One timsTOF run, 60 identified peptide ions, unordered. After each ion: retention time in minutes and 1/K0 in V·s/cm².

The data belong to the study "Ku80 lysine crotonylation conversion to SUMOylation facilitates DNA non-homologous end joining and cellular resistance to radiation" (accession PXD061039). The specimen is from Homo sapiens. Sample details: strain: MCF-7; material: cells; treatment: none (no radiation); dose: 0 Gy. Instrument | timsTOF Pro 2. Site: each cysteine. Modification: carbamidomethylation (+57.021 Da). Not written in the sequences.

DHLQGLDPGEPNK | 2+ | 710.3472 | 12.7 min | 0.994
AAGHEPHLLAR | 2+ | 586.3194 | 5.8 min | 0.930
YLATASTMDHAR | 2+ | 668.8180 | 8.4 min | 1.001
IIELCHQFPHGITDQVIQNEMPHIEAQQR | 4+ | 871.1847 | 56.9 min | 1.061
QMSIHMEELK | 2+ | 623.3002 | 22.2 min | 0.974
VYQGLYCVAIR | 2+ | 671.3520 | 40.4 min | 0.977
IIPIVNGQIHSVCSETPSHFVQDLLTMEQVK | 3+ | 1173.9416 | 79.0 min | 1.182
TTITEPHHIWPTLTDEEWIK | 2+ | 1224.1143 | 55.7 min | 1.347
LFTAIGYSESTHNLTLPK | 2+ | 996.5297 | 48.6 min | 1.287
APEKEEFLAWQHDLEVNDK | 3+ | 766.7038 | 42.9 min | 0.938
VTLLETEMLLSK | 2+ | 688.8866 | 62.7 min | 1.009
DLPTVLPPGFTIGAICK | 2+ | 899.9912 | 79.2 min | 1.152
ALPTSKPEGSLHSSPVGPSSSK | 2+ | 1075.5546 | 11.7 min | 1.220
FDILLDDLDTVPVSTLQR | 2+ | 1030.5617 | 81.3 min | 1.220
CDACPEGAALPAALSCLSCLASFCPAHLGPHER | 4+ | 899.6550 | 79.0 min | 1.085
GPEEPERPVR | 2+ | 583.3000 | 5.3 min | 0.892
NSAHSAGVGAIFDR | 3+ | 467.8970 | 20.0 min | 0.779
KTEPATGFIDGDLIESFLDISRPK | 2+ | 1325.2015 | 81.2 min | 1.354
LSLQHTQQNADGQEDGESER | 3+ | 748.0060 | 7.7 min | 0.921
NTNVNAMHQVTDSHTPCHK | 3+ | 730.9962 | 6.2 min | 0.941
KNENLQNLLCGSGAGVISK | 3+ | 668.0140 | 41.7 min | 0.875
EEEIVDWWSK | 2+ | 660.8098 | 53.8 min | 0.930
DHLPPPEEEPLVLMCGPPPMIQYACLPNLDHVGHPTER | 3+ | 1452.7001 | 77.4 min | 1.188
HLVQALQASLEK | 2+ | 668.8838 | 28.5 min | 1.014
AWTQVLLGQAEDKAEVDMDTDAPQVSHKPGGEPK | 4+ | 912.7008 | 49.0 min | 1.073
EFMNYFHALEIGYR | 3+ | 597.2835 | 65.8 min | 0.862
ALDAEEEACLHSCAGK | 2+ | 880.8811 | 14.4 min | 1.114
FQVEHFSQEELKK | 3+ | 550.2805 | 18.4 min | 0.823
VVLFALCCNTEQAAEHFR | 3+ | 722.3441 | 54.5 min | 0.980
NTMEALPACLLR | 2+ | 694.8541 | 51.9 min | 0.979
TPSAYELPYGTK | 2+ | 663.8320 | 27.6 min | 0.976
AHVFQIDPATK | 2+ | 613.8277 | 17.3 min | 0.930
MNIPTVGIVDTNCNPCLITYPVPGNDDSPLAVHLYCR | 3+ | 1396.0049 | 78.9 min | 1.181
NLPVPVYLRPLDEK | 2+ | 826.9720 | 53.8 min | 1.076
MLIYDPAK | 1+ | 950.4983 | 28.1 min | 1.191
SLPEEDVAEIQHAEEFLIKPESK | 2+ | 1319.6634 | 65.7 min | 1.354
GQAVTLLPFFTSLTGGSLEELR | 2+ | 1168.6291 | 88.0 min | 1.277
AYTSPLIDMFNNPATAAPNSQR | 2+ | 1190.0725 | 66.9 min | 1.285
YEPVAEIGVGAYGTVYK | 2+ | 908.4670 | 51.5 min | 1.244
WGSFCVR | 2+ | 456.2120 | 25.4 min | 0.783
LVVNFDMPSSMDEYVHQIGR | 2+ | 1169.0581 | 69.1 min | 1.268
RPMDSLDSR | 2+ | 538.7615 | 6.0 min | 0.898
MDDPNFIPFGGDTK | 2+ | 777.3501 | 52.0 min | 1.012
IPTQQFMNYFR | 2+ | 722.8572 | 56.7 min | 1.023
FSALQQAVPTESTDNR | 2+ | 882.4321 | 29.4 min | 1.081
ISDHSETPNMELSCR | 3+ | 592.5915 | 15.1 min | 0.815
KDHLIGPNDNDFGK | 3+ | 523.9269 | 11.4 min | 0.837
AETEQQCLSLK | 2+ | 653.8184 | 13.1 min | 0.966
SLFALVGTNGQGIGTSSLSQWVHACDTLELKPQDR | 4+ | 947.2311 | 77.9 min | 1.180
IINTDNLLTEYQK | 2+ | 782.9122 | 44.0 min | 1.056
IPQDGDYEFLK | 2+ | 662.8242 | 37.3 min | 0.989
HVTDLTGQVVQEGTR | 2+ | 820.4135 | 20.0 min | 1.054
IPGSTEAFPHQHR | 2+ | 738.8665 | 7.3 min | 1.056
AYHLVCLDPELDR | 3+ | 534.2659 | 41.2 min | 0.791
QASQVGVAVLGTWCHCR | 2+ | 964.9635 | 39.7 min | 1.270
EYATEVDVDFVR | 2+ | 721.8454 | 45.1 min | 1.002
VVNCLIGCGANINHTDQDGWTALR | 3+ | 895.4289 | 48.8 min | 0.992
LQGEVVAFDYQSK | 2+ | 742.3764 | 35.3 min | 1.036
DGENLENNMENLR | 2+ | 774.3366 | 30.4 min | 1.017
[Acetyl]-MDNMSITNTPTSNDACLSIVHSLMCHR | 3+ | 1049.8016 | 73.6 min | 1.095